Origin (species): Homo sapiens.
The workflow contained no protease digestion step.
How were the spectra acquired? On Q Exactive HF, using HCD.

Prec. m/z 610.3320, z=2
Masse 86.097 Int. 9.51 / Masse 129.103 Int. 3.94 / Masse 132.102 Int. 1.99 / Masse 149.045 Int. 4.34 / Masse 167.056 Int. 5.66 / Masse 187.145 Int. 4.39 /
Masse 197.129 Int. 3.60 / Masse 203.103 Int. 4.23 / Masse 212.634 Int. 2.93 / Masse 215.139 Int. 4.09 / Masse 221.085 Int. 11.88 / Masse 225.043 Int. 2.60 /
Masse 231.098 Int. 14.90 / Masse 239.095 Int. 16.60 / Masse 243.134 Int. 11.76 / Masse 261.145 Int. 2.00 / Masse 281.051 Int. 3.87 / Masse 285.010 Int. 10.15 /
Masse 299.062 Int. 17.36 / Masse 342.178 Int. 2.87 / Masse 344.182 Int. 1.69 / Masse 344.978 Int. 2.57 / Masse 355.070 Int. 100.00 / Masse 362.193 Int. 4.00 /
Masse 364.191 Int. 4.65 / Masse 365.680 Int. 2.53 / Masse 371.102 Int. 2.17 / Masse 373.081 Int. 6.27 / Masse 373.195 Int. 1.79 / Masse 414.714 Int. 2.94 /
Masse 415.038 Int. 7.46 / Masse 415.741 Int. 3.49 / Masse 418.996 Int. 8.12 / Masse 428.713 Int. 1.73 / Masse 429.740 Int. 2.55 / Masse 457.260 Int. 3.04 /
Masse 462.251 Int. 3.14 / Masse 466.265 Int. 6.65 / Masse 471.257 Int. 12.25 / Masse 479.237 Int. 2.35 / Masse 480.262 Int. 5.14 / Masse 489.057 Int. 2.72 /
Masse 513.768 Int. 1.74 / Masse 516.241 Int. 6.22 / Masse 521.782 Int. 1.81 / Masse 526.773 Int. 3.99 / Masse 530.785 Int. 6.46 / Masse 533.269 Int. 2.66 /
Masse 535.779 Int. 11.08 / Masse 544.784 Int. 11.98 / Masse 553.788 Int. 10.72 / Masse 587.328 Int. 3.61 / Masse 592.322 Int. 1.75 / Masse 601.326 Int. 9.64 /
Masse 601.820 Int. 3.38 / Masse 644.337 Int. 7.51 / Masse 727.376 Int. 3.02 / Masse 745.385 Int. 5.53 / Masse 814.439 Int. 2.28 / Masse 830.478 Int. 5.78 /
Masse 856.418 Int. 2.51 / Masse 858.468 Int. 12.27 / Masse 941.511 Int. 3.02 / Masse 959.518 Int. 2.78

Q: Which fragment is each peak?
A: 132.102 y1, 261.145 y2, 362.193 y3, 516.241 b4, 644.337 b5, 745.385 b6, 373.195 b6²⁺, 858.468 b7, 429.740 b7²⁺, 959.518 b8, 480.262 b8²⁺, 544.784 b9²⁺, 243.134 y2-H2O, 344.182 y3-H2O, 727.376 b6-H2O, 364.191 b6-H2O²⁺, 941.511 b8-H2O, 471.257 b8-H2O²⁺, 535.779 b9-H2O²⁺, 830.478 a7, 601.326 p-H2O²⁺, 601.820 p-NH3²⁺, 86.097 imm(L/I)

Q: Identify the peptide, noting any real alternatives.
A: RETEKTLTEL [near certain]

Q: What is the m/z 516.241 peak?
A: The annotation at m/z 516.241 is b4, which stands for the first 4 residues (RETE), charge 1+.